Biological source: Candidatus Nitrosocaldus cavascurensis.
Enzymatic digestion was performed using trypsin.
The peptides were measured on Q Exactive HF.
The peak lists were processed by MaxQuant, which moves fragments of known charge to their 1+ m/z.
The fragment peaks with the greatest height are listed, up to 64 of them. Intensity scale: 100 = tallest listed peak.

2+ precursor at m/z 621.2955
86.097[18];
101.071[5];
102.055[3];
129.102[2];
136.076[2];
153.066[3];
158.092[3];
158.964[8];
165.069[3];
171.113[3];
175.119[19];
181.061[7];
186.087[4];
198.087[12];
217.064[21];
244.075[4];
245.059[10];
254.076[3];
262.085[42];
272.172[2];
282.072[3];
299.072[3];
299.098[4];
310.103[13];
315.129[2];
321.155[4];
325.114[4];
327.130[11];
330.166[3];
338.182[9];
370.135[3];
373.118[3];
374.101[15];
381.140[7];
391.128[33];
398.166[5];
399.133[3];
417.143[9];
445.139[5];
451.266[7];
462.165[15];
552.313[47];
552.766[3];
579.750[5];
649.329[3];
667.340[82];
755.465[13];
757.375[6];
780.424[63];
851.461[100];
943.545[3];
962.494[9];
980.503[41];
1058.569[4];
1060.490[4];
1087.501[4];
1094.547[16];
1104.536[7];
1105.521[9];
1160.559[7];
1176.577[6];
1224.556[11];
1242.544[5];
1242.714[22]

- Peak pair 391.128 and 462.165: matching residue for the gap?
  The spacing comes out at 71.037. That corresponds to alanine (A), residue mass 71.037.

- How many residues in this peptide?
  The peptide is 10 residues long.

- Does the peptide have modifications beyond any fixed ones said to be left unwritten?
  Yes. The peptide carries the following: oxidation on M1.

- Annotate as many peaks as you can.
  86.097 (imm(L/I)), 102.055 (imm(E)), 136.076 (imm(Y)), 158.092 (y1-NH3), 175.119 (y1), 198.087 (b2-CH4SO), 244.075 (b2-H2O), 245.059 (b2-NH3), 262.085 (b2), 315.129 (int. NEA), 321.155 (y2-NH3), 327.130 (b3-CH4SO), 330.166 (int. IDT), 338.182 (y2), 373.118 (b3-H2O), 374.101 (b3-NH3), 391.128 (b3), 398.166 (b4-CH4SO), 445.139 (b4-NH3), 451.266 (y3), 462.165 (b4), 552.313 (y4), 649.329 (y5-H2O), 667.340 (y5), 780.424 (y6), 851.461 (y7), 962.494 (y8-H2O), 980.503 (y8), 1094.547 (y9)

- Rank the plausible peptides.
  M[Oxidation]NEAIDTLYR
Assignment confidence: near certain, 99%

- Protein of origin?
  Uncharacterized protein (NCAV_0068, A0A2K5ANP6), residues 1 to 10.

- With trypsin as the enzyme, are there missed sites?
  Zero.

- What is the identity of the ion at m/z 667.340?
  Peak m/z 667.340 -> y5: the last 5 residues (DTLYR), charge 1+.

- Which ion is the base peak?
  At m/z 851.461: y7, corresponding to the last 7 residues (AIDTLYR), charge 1+.